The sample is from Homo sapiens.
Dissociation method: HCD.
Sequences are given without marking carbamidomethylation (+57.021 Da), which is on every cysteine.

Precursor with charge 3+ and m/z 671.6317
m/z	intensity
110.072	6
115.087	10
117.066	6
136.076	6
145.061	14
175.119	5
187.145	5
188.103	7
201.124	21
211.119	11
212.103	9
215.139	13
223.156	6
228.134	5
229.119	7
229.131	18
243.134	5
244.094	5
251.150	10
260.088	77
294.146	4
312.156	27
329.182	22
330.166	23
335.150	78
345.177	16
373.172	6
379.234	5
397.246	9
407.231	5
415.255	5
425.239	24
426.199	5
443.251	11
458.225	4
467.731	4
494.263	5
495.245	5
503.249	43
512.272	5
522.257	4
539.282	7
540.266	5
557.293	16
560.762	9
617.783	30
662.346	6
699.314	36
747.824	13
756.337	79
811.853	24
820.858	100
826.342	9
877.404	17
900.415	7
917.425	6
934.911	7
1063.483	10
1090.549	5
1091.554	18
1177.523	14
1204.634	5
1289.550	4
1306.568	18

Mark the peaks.
820.86 (y13(2+)); 756.34 (y12(2+)); 335.15 (y2); 260.09 (b3); 503.25 (y8(2+)); 699.31 (y11(2+)); 617.78 (y10(2+)); 811.85 (y13-H2O(2+)); 329.18 (internal TQV); 201.12 (internal DI-CO); 877.40 (y14(2+)); 345.18 (a4); 145.06 (b2); 215.14 (internal IE-CO); 747.82 (y12-NH3(2+)); 560.76 (y9(2+)); 229.12 (internal DI); 934.91 (y15(2+)); 917.43 (y7-NH3); 136.08 (immonium Y); 373.17 (b4); 117.07 (a2); 175.12 (y1); 243.13 (internal IE); 228.13 (internal QV); 244.09 (internal EN); 467.73 (y7(2+))

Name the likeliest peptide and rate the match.
SGDIENYNDATQVRDCR (confidence 0.99)

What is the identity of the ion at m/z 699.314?
m/z 699.314 represents y11(2+), namely the last 11 residues (YNDATQVRDCR), charge 2+.

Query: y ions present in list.
y1, y2, y7, y8, y9, y10, y11, y12, y13, y14 and y15.

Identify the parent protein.
Pancreatic alpha-amylase (AMY2A, P04746), residues 160 to 176 (not unique: other genes encoding it, 4).